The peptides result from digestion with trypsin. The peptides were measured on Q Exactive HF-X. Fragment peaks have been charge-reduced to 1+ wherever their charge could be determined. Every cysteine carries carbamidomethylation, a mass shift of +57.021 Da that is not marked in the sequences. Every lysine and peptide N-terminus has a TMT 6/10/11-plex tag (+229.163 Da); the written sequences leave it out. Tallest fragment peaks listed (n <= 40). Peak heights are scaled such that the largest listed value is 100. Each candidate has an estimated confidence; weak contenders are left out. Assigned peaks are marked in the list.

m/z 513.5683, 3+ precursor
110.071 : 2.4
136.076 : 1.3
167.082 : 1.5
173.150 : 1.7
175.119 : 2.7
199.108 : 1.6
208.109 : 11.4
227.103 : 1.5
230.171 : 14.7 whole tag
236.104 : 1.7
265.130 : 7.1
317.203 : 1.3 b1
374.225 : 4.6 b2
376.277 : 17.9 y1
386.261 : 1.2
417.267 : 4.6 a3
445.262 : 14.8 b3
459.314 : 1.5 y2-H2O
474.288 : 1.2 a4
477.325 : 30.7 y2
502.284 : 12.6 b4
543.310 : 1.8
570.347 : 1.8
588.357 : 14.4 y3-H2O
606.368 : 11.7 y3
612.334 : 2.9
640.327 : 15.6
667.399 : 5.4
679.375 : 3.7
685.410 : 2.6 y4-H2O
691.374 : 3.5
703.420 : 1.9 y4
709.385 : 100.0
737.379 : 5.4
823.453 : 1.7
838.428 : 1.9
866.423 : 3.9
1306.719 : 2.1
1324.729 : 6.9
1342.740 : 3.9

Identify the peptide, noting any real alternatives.
SGAGS[+79.9663]S[+79.9663]PETK (high)

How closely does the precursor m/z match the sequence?
Error -0.1 ppm vs. calculated m/z 513.5683.

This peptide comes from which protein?
Serine/arginine repetitive matrix protein 2 (SRRM2, Q9UQ35), residues 1214 to 1223.